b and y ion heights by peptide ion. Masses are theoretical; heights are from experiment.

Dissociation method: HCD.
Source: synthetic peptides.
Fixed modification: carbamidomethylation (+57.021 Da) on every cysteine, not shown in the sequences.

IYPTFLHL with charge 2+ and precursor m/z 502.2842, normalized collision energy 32
890.477(6) (y7), 727.414(100) (y6),
630.361(38) (y5), 622.324(2) (b5),
529.313(22) (y4), 445.742(4) (y7++),
436.737(1) (b7++), 382.245(19) (y3),
364.211(83) (y6++), 277.155(17) (b2),
269.161(93) (y2), 132.102(4) (y1)

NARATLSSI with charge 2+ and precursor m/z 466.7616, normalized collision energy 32
818.473(3) (y8), 801.421(82) (b8),
747.436(9) (y7), 714.389(100) (b7),
627.357(90) (b6), 591.335(4) (y6),
514.273(62) (b5), 413.226(6) (b4),
357.698(3) (b7++), 342.188(15) (b3),
306.166(9) (y3), 257.640(3) (b5++),
219.134(95) (y2), 186.087(4) (b2),
132.102(100) (y1)

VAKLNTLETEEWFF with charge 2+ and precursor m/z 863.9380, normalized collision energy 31
1414.721(37) (b12), 1228.642(76) (b11),
1099.599(18) (b10), 970.557(12) (b9),
869.509(18) (b8), 740.466(22) (b7),
707.864(20) (b12++), 627.382(17) (b6),
614.825(13) (b11++), 526.335(11) (b5),
499.234(11) (y3), 412.292(12) (b4),
313.155(100) (y2), 166.086(22) (y1)

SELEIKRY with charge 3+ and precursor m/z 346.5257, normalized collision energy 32
821.488(4) (y6), 708.404(88) (y5),
579.361(100) (y4), 466.277(81) (y3),
411.248(15) (y6++), 354.706(5) (y5++),
338.182(32) (y2), 330.166(1) (b3),
290.184(15) (y4++), 233.642(2) (y3++),
217.082(17) (b2), 182.081(6) (y1)